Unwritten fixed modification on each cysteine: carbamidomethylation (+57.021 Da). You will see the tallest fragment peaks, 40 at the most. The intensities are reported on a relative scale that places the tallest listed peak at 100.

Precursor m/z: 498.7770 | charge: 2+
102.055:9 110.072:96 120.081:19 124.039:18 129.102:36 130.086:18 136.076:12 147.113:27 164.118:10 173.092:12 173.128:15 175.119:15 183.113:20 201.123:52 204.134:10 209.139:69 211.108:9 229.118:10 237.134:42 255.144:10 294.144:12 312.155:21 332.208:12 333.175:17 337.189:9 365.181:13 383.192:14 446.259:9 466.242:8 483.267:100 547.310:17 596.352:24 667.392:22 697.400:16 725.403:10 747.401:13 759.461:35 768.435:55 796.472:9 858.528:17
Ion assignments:
a1	102.055
y1	175.119
a2	201.123
b2-H2O	211.108
b2	229.118
y2-NH3	255.144
b3-H2O	312.155
b4-H2O	383.192
y4-NH3	466.242
y4	483.267
y5	596.352
y6	667.392
y7	768.435
Best match: EVTALPNPR
Estimated probability: 99%
Modified residues: none | Error: -0.5 ppm | Intensity explained: 37% | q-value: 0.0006 | Taxon: Mus musculus | Residues the ladder does not order: E1-V2, P6-P8
Further peaks fit a co-eluting peptide: HVLVTLGEK (2+), giving y1 147.113, b2 237.134, y3 333.175, y4 446.259, y5 547.310, y7 759.461, y8 858.528

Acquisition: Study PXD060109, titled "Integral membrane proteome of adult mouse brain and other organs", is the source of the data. Organism: Mus musculus. The sample: genotype: wild type; material: lung; extract: integral membrane fraction (carbonate-extracted); time: adult. The peptides result from digestion with trypsin.